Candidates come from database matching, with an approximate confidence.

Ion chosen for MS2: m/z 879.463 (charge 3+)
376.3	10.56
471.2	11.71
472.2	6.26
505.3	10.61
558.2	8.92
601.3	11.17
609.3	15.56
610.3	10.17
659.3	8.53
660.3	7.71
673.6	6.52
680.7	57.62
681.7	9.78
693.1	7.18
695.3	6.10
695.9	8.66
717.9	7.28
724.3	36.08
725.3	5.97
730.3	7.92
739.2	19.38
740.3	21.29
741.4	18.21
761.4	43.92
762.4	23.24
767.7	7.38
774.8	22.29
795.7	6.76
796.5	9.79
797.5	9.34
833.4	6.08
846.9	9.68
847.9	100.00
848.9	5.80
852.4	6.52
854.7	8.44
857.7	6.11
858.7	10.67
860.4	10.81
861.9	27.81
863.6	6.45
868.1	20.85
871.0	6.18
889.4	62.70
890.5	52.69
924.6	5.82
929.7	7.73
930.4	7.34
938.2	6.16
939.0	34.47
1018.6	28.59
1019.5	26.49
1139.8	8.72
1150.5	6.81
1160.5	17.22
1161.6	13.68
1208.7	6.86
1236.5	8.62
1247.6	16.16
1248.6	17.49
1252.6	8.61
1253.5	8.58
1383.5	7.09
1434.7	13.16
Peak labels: 601.3 [b4]; 695.3 [b13^2]; 739.2 [b14^2]; 761.4 [y6]; 762.4 [y6 13C]; 795.7 [b16^2]; 860.4 [y7]; 863.6 [y16^2]; 889.4 [b17^2]; 1018.6 [y20^2]; 1160.5 [y10]; 1161.6 [y10 13C]; 1247.6 [y11]; 1252.6 [b12]
Rank 1: (tmt)-AGGWPVGGGLGNHSGGWVPQFLTR, probability 99%
Modified residues: a TMT 6/10/11-plex tag on the N-terminus; Calculated monoisotopic mass: 2635.3611 Da; Cleavages seen: 8 of 23; Protein match: Zinc finger protein 646 (ZNF646, O15015); Position in protein: 1462-1485; Species: Homo sapiens; Observed mass: 2635.367 Da

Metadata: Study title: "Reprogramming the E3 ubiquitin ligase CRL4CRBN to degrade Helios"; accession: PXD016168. Taxonomy: Homo sapiens. Sample conditions: run type: fraction series; strain: Jurkat; material: cells; health: T-cell acute lymphoblastic leukemia cell line; time: 4 hours; tmt channels: vehicle (DMSO) x3, ALV1 1 µM, ALV2 1 µM; fraction: 4. Enzymatic digestion was performed using trypsin. Measured on Orbitrap Fusion Lumos (CID). MS2 resolution: low (0.5 m/z tolerance).